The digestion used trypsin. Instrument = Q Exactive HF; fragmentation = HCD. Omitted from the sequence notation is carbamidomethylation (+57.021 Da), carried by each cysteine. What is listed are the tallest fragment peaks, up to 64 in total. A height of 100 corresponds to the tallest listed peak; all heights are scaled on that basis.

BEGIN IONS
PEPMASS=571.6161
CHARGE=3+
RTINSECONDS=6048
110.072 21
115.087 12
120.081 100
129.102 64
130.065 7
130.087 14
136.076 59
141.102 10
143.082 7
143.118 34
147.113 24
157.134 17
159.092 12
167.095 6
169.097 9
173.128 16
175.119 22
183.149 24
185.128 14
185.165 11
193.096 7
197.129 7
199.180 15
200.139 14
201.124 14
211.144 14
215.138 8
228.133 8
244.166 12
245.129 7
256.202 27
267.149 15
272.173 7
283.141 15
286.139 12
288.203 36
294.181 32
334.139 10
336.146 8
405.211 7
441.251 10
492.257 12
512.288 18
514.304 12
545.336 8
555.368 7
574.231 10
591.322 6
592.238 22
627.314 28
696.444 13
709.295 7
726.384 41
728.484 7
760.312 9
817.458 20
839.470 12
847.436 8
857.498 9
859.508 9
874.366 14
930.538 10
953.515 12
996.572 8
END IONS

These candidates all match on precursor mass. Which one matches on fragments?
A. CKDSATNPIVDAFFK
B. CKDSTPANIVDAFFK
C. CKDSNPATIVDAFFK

B; CKDSTPANIVDAFFK. Looking at matched b and y ions, we get 8 for A, 10 for B and 8 for C.

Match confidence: very strong
Identified fragments:
147.113 y1
294.181 y2
441.251 y3
512.288 y4
627.314 y5
726.384 y6
839.470 y7
953.515 y8
592.238 b5
874.366 b8
129.102 y1-H2O
130.087 y1-NH3
574.231 b5-H2O
336.146 b6-H2O²⁺
283.141 int(PAN)
286.139 int(STP)
334.139 int(DAF)
120.081 immonium F